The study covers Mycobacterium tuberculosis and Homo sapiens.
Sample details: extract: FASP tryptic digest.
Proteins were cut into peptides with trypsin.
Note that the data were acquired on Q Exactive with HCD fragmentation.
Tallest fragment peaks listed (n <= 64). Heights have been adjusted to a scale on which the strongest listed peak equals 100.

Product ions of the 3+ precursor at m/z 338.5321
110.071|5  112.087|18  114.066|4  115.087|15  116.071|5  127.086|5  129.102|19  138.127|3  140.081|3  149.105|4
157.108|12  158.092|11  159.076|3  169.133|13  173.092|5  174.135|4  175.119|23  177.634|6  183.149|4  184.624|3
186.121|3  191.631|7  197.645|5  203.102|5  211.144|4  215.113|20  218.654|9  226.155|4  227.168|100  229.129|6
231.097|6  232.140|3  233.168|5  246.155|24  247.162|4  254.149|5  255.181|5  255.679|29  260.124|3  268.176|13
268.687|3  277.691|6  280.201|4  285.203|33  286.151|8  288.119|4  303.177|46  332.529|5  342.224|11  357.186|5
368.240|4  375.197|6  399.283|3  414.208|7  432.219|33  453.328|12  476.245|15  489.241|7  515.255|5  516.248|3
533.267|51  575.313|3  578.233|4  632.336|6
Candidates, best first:
* RKPVTE[+57.0215]AR: moderate
Peaks accounted for:
175.119	y1
246.155	y2
432.219	y3
533.267	y4
632.336	y5
285.203	b2
191.631	b3++
157.108	y1-H2O
158.092	y1-NH3
229.129	y2-NH3
414.208	y3-H2O
515.255	y4-H2O
268.176	b2-NH3
332.529	p-H2O+++
112.087	immonium R-NH3